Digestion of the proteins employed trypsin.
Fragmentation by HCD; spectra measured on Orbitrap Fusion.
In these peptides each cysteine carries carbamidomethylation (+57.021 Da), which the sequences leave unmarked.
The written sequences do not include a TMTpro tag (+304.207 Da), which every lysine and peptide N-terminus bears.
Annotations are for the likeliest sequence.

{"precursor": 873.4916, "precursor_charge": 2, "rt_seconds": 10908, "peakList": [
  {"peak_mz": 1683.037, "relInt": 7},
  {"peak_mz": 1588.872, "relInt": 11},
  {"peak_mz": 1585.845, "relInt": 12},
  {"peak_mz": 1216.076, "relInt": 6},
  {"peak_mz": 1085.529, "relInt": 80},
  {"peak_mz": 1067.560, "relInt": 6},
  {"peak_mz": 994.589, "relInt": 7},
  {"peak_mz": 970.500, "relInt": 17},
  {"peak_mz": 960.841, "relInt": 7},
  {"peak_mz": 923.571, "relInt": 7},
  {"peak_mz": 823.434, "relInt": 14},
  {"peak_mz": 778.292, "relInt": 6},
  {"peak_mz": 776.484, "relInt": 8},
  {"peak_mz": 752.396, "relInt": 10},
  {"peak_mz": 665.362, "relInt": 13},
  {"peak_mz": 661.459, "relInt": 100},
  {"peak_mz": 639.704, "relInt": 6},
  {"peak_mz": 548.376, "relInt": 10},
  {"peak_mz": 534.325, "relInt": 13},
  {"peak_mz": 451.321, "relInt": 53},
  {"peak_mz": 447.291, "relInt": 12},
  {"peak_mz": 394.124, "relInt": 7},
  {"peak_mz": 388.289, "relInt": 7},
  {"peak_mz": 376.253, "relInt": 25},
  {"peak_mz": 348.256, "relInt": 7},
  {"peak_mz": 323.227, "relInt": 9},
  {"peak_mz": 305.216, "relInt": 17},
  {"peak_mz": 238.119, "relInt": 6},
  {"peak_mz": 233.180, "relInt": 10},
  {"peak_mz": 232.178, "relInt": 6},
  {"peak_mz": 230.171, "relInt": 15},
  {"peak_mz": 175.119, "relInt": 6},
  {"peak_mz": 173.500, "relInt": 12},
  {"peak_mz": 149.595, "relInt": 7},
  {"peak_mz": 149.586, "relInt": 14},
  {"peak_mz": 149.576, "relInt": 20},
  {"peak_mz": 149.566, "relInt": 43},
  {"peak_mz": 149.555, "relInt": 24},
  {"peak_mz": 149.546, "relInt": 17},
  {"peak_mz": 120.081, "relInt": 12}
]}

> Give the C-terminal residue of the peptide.
K (lysine).

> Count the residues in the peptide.
Number of residues: 11.

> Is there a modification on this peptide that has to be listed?
No, none.

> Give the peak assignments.
451.321 y1
661.459 y3
776.484 y4
994.589 y6
376.253 b1
447.291 b2
534.325 b3
665.362 b4
752.396 b5
823.434 b6
970.500 b7
1085.529 b8
348.256 a1
120.081 immonium F
305.216 intact tag

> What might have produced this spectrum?
AASMSAFDPLK, probability 99%

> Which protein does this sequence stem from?
TFG protein (Tfg, Q9Z1A1), residues 163 to 173.